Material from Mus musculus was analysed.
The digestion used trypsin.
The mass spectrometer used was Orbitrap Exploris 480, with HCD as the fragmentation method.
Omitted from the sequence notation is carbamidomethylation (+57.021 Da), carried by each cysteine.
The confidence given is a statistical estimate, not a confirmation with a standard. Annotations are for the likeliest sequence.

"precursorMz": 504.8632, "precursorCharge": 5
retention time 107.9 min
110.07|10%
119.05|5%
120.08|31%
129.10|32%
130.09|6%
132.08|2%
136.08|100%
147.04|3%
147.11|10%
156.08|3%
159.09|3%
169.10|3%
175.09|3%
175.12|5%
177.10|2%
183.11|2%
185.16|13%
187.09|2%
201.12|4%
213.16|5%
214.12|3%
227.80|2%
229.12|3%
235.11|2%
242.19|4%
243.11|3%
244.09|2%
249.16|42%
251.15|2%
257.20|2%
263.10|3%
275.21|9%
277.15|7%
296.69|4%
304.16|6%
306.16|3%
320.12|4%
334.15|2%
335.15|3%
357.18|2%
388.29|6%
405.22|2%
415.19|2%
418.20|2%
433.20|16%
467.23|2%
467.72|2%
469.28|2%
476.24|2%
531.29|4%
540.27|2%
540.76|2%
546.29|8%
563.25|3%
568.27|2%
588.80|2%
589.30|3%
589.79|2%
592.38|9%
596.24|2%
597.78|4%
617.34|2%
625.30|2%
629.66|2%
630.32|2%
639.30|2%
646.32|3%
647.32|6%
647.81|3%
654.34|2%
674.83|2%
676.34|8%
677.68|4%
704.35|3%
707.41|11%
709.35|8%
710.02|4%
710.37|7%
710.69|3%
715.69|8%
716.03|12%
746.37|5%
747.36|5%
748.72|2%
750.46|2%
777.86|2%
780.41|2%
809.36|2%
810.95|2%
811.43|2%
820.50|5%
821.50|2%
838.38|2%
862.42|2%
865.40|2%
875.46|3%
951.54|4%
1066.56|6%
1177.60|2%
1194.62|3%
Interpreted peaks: 110.07 = imm. H; 120.08 = imm. F; 129.10 = y1-H2O+; 130.09 = y1-NH3+; 136.08 = imm. Y; 147.11 = y1+; 185.16 = internal IV-CO; 201.12 = internal LD-CO; 213.16 = internal IV; 214.12 = internal VN; 229.12 = internal LD; 242.19 = internal KL; 244.09 = internal QD; 249.16 = a2+; 257.20 = y2-H2O+; 275.21 = y2+; 277.15 = b2+; 296.69 = y5++; 320.12 = internal DGF; 357.18 = internal LQD; 388.29 = y3+; 433.20 = internal LDGF; 588.80 = y10-H2O++; 589.30 = y10-NH3++; 592.38 = y5+; 629.66 = y16+++; 677.68 = y18+++; 707.41 = y6+; 715.69 = y19+++; 716.03 = y19+++ 13C; 748.72 = y20+++; 810.95 = y14++; 875.46 = y15++; 951.54 = y8+; 1066.56 = y9+; 1177.60 = y10-NH3+; 1194.62 = y10+
Proposed peptide: YIVNGSHEANKLQDMLDGFIKK, probability 99%
Modified residues: none | Elemental formula: C112H178N30O34S | Precursor error: -1.8 ppm | Explained intensity: 67% | Bonds covered: 14 of 21 | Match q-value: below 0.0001 | Protein match: Eukaryotic translation initiation factor 5 (Eif5, P59325) | Position in protein: 74-95 | Protein's organism: Mus musculus